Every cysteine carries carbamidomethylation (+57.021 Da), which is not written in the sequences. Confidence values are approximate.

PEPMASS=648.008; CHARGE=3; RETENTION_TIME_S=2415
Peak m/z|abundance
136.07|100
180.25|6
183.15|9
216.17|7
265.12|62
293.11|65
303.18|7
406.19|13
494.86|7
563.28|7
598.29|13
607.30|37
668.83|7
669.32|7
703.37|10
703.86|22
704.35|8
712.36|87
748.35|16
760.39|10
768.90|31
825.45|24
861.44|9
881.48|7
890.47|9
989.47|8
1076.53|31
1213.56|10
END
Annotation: [(303.18, "y2 +QR"), (748.35, "y6"), (861.44, "y7 +L"), (1076.53, "y9 +SQ"), (607.30, "y10^2+ +H"), (712.36, "y12^2+ +PL"), (768.90, "y13^2+ +L"), (825.45, "y14^2+ +I"), (293.11, "b2 +YE"), (406.19, "b3 +I"), (598.29, "y10-H2O^2+"), (703.37, "y12-H2O^2+"), (760.39, "y13-NH3^2+"), (265.12, "a2"), (136.07, "Imm-Y")]
Ranked matches:
1. YEILPLHSQLTSQEQR	0.99
Mods: none | Intensity explained: 82% | Bond coverage: 8 of 15 | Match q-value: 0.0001 | Organism: Caenorhabditis elegans | Neutral mass: 1941.002 Da | Order taken from the database: Y1-E2, P5-L6, S8-Q9, T11-E14, Q15-R16

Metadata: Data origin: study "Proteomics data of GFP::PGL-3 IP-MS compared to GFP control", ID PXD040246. Sample species: Caenorhabditis elegans. Conditions of this sample: material: embryos; treatment: heat stress (26 °C); extract: GFP-Trap immunoprecipitation. The proteins were cleaved with trypsin. Instrument = Orbitrap Exploris 480; fragmentation = HCD.